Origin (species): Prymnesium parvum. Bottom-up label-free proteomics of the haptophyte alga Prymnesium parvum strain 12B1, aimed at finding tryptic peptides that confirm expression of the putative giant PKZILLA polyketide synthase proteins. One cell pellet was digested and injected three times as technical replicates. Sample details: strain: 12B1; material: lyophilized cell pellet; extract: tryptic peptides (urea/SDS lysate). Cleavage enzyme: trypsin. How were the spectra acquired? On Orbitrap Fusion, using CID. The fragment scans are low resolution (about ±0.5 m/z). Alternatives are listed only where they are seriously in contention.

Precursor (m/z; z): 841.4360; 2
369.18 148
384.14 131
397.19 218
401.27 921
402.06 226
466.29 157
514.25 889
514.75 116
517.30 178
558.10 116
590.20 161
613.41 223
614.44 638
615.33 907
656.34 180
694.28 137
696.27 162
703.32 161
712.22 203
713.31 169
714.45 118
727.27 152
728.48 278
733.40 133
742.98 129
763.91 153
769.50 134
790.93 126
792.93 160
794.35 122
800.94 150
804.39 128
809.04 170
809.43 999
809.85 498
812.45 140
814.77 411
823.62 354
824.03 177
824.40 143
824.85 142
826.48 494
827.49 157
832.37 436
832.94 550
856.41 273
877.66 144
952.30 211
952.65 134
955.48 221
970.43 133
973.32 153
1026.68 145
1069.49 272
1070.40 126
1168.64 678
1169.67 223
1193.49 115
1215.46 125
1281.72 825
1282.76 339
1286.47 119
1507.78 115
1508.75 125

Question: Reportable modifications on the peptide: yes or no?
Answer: The answer is no.

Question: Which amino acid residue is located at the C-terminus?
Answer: Arginine (R).

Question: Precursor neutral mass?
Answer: In daltons, 1680.857, from (m/z − 1.00728) × 2.

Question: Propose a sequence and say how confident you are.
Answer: VGEVAEAAEGGVVLPER - 99%

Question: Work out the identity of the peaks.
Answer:
- y3, 401.27
- y4, 514.25
- y5, 613.41
- y7, 769.50
- y8, 826.48
- y9, 955.48
- y10, 1026.68
- b7, 656.34
- b8, 727.27
- b9, 856.41
- b11, 970.43
- b12, 1069.49
- b13, 1168.64
- b14, 1281.72
- b16, 1507.78
- y8-NH3, 809.43
- y15-NH3, 1508.75
- parent-H2O^2+, 832.37
- y8 iso1, 827.49
- b12 iso1, 1070.40
- b13 iso1, 1169.67
- b14 iso1, 1282.76

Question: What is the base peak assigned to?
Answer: The peak at m/z 809.43 is the ion y8-NH3, which here means the last 8 residues (GGVVLPER), charge 1+ after loss of ammonia.